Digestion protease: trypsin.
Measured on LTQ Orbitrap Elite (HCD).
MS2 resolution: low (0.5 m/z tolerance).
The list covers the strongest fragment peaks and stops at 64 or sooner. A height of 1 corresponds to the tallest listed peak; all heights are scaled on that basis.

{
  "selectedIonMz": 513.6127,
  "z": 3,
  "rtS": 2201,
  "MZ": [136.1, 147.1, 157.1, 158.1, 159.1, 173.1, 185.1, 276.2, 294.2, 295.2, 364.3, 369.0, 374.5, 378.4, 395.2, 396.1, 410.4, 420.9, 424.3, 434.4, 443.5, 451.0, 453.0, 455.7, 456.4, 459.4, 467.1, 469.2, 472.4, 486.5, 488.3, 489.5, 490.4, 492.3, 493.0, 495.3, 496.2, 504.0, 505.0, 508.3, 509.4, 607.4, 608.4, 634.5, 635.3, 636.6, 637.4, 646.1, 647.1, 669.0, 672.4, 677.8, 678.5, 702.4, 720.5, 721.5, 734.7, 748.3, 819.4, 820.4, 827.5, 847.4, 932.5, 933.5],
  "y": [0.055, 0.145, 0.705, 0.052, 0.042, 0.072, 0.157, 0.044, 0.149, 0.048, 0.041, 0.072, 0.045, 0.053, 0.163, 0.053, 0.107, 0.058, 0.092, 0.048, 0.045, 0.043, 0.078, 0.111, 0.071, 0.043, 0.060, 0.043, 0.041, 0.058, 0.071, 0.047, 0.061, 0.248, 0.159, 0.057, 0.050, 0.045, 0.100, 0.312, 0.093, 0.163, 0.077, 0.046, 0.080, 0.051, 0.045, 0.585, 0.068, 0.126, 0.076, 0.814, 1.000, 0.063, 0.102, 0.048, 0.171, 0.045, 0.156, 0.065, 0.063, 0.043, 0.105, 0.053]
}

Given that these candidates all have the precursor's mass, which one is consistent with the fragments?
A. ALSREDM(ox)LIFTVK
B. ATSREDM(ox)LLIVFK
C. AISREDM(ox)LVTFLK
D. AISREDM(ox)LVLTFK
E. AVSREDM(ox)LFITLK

Answer: D (AISREDM(ox)LVLTFK). How many b and y ions match? 14 for A, 4 for B, 14 for C, 16 for D and 3 for E.

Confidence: very strong
Peak identities: [(147.1, "y1"), (294.2, "y2"), (395.2, "y3"), (508.3, "y4"), (607.4, "y5"), (720.5, "y6"), (434.4, "y7++"), (634.5, "y10++"), (677.8, "y11++"), (734.7, "y12++"), (185.1, "b2"), (672.4, "b6"), (819.4, "b7"), (410.4, "b7++"), (932.5, "b8"), (276.2, "y2-H2O"), (669.0, "y11-H2O++"), (157.1, "a2"), (396.1, "y3 isotope"), (509.4, "y4 isotope"), (608.4, "y5 isotope"), (721.5, "y6 isotope"), (820.4, "b7 isotope"), (933.5, "b8 isotope")]